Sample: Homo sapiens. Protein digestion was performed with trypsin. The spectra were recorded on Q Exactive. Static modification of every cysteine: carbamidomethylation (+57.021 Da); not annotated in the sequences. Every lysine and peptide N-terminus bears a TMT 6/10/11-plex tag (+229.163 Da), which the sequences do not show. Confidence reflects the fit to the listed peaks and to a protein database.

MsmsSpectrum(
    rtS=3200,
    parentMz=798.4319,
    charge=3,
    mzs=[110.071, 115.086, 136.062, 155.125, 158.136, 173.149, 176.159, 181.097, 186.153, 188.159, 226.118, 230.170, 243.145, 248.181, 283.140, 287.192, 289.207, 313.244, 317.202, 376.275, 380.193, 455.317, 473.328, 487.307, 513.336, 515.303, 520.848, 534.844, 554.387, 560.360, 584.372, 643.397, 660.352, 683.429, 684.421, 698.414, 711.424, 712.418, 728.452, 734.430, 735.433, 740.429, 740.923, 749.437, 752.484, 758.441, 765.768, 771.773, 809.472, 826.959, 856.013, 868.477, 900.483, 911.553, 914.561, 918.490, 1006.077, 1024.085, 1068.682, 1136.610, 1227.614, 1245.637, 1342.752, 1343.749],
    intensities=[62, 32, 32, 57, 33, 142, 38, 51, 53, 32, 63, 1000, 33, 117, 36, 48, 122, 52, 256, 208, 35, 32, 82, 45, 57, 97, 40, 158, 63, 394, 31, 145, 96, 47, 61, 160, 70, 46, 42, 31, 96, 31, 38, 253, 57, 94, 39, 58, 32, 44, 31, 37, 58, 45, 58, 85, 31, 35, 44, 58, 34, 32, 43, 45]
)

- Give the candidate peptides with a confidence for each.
  SPTPVKPTEPCT(+79.97)PSK, confident

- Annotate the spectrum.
  y1 376.275, y3 560.360, b1 317.202, b3 515.303, b5 711.424, b6 1068.682, b6^2 534.844, b9^2 698.414, b11^2 826.959, y4-98 643.397, y6-98 900.483, y9-98 1227.614, b12-98^2 868.477, a1 289.207, a3 487.307, a5 683.429, prec-98^3 765.768, internal PVK 554.387, internal PTPVK 752.484, cleaved tag 230.170

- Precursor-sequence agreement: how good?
  The calculated m/z is 798.4300, so the error is +2.4 ppm.

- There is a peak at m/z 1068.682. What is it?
  For m/z 1068.682, the assignment is b6: the first 6 residues (SPTPVK), charge 1+.

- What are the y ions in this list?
  y1 and y3.